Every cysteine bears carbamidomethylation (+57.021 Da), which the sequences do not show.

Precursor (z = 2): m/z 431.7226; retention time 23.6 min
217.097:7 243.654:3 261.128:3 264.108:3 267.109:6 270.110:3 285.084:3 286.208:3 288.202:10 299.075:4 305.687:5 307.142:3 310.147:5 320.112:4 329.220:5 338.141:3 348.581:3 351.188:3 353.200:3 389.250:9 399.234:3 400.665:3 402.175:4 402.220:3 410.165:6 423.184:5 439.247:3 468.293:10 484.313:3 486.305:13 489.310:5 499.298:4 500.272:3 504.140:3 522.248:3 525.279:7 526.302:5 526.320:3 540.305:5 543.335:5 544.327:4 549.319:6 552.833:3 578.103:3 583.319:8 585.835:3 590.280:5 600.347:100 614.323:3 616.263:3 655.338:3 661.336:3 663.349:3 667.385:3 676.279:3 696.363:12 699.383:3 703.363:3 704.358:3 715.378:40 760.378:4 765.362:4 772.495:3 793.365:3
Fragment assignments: 288.202 (y2); 389.250 (y3); 486.305 (y4); 243.654 (y4^2); 543.335 (y5); 600.347 (y6); 715.378 (y7); 468.293 (y4-H2O); 526.302 (y5-NH3); 583.319 (y6-NH3)
Assignment: FDGGPTLR [firm]
Modifications: none
Elemental formula: C38H59N11O12
Theoretical neutral mass: 861.4345 Da
Precursor mass error: -4.4 ppm
Intensity explained: 50%
Backbone bonds with an ion: 6 of 7
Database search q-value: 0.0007
Protein's organism: Caulobacter vibrioides
Specificity: one end was not made by the enzyme
Order not fixed by the main ion series: L7-R8

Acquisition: The sample derives from Caulobacter vibrioides NA1000. Sample conditions: strain: NA1000; material: whole cells. Protein digestion was performed with trypsin. Analysis was carried out on timsTOF Pro.